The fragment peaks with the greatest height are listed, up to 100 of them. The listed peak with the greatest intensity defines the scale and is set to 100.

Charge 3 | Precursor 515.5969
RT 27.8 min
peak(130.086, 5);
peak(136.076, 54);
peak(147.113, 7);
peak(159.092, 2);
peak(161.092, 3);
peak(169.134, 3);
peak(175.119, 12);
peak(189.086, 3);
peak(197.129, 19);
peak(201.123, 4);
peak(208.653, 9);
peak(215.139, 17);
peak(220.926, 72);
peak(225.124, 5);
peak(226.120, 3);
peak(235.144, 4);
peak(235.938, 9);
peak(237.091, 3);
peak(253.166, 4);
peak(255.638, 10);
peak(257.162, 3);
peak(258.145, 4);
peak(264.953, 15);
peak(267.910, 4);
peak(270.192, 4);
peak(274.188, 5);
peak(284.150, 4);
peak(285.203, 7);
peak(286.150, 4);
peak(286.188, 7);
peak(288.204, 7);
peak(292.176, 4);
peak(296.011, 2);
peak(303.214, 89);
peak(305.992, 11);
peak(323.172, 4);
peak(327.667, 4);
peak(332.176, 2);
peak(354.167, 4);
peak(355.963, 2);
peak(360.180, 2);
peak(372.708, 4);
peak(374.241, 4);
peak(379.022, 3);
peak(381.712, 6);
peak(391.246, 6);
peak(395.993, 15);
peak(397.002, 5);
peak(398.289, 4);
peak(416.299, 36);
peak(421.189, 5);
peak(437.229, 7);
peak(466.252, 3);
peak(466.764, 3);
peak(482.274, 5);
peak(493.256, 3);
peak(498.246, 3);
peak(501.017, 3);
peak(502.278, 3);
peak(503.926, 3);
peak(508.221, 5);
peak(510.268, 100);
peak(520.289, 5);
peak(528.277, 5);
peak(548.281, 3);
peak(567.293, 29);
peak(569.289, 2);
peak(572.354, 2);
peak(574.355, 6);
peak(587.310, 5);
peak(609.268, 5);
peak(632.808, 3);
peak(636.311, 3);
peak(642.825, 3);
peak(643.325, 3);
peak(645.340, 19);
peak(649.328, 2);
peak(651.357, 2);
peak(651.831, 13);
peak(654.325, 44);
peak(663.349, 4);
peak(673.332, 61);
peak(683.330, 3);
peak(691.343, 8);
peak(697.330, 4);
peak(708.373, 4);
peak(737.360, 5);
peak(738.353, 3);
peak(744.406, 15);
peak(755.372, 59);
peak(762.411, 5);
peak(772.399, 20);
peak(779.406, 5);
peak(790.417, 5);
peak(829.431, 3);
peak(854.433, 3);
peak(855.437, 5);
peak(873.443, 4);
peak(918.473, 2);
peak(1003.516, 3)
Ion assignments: 130.09 = y1-NH3, 136.08 = immonium Y, 147.11 = y1, 161.09 = int. TS-CO, 189.09 = int. TS, 201.12 = int. VT, 208.65 = y3^2, 215.14 = a2, 225.12 = b2-H2O, 255.64 = b4-H2O^2, 270.19 = int. LR, 284.15 = y4^2, 285.20 = y2-H2O, 286.15 = int. ER, 286.19 = y2-NH3, 303.21 = y2, 327.67 = y5^2, 354.17 = b3-H2O, 398.29 = y3-H2O, 416.30 = y3, 421.19 = int. C(+47.98)LR, 437.23 = b7-H2O^2, 508.22 = int. SC(+47.98)LR, 510.27 = b4-H2O, 520.29 = int. RYVT, 528.28 = b4, 548.28 = int. ERYV, 567.29 = y4, 587.31 = y9^2, 636.31 = y5-H2O, 642.83 = y10-H2O^2, 643.33 = y10-H2O^2+i, 651.83 = y10^2, 654.33 = y5, 663.35 = a5, 673.33 = b5-H2O, 691.34 = b5, 708.37 = y11^2, 737.36 = y6-H2O, 738.35 = y6-NH3, 755.37 = y6, 762.41 = a6, 772.40 = b6-H2O, 790.42 = b6, 854.43 = y7, 873.44 = b7-H2O
Peptide: ELERYVTSC(+47.98)LRK - 90%
Elemental formula: C64H109N19O23S
Precursor error: +1.6 ppm
Share of listed intensity explained: 67%
Bonds covered: 11 of 11
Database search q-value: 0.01
Source protein: Bromodomain-containing protein 4 (BRD4, O60885)
Residues: 666-677
Organism: Homo sapiens
Order not shown by the fragments: none

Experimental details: Origin (species): Homo sapiens. Conditions of this sample: strain: HEK293T; material: Myc-BRD4 immunoprecipitate gel band; genotype: overexpression of Myc-BRD4. Enzymatic digestion was performed using trypsin. Instrument: Orbitrap Fusion Lumos; fragmentation: HCD.